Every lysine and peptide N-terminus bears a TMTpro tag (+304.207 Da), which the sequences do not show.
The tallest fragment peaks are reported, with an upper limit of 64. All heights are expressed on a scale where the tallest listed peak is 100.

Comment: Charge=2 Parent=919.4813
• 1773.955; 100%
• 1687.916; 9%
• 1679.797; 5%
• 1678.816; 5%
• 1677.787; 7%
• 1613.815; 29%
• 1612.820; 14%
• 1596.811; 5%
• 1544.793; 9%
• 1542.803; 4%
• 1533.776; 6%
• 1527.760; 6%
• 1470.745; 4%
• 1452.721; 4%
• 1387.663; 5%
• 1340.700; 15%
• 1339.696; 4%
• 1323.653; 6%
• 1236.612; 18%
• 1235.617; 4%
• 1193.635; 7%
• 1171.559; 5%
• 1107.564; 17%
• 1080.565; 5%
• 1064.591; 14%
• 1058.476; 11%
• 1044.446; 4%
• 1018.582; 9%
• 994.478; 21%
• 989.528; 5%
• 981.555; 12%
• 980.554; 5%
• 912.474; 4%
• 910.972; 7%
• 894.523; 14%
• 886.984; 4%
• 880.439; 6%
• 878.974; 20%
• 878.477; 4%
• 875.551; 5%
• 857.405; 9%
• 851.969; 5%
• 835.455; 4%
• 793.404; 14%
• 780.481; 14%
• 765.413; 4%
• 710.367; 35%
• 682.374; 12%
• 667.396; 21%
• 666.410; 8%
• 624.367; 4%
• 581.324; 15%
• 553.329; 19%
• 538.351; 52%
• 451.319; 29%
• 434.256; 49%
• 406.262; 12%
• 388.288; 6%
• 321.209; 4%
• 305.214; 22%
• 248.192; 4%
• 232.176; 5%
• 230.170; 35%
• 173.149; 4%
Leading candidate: EFEM[+15.9949]SNLQ[+0.9840]SK, probability 99%
PTMs: oxidation on M4 and deamidation on Q8
Formula: C67[13C]14H130N14[15N]4O27S
Monoisotopic mass: 1836.9425 Da
Error: +3.0 ppm
Bond coverage: 9 of 9
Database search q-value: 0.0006
Observed mass: 1836.948 Da
What each peak is:
• 1773.955; 100% = unassigned
• 1687.916; 9% = unassigned
• 1679.797; 5% = unassigned
• 1678.816; 5% = unassigned
• 1677.787; 7% = unassigned
• 1613.815; 29% = unassigned
• 1612.820; 14% = unassigned
• 1596.811; 5% = unassigned
• 1544.793; 9% = unassigned
• 1542.803; 4% = unassigned
• 1533.776; 6% = unassigned
• 1527.760; 6% = unassigned
• 1470.745; 4% = unassigned
• 1452.721; 4% = unassigned
• 1387.663; 5% = unassigned
• 1340.700; 15% = y9-CH4SO
• 1339.696; 4% = unassigned
• 1323.653; 6% = unassigned
• 1236.612; 18% = b8-CH4SO
• 1235.617; 4% = unassigned
• 1193.635; 7% = y8-CH4SO
• 1171.559; 5% = b7
• 1107.564; 17% = b7-CH4SO
• 1080.565; 5% = unassigned
• 1064.591; 14% = y7-CH4SO
• 1058.476; 11% = b6
• 1044.446; 4% = unassigned
• 1018.582; 9% = unassigned
• 994.478; 21% = b6-CH4SO
• 989.528; 5% = unassigned
• 981.555; 12% = y6
• 980.554; 5% = unassigned
• 912.474; 4% = unassigned
• 910.972; 7% = precursor-NH3 2+
• 894.523; 14% = y5
• 886.984; 4% = unassigned
• 880.439; 6% = b5-CH4SO
• 878.974; 20% = unassigned
• 878.477; 4% = unassigned
• 875.551; 5% = unassigned
• 857.405; 9% = b4
• 851.969; 5% = unassigned
• 835.455; 4% = unassigned
• 793.404; 14% = b4-CH4SO
• 780.481; 14% = y4
• 765.413; 4% = unassigned
• 710.367; 35% = b3
• 682.374; 12% = a3
• 667.396; 21% = y3
• 666.410; 8% = unassigned
• 624.367; 4% = unassigned
• 581.324; 15% = b2
• 553.329; 19% = a2
• 538.351; 52% = y2
• 451.319; 29% = y1
• 434.256; 49% = b1
• 406.262; 12% = a1
• 388.288; 6% = unassigned
• 321.209; 4% = unassigned
• 305.214; 22% = intact tag
• 248.192; 4% = unassigned
• 232.176; 5% = unassigned
• 230.170; 35% = unassigned
• 173.149; 4% = unassigned

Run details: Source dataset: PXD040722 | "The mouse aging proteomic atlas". Sample from Mus musculus. The protein sample was treated with trypsin for digestion. Acquired on Orbitrap Fusion Lumos.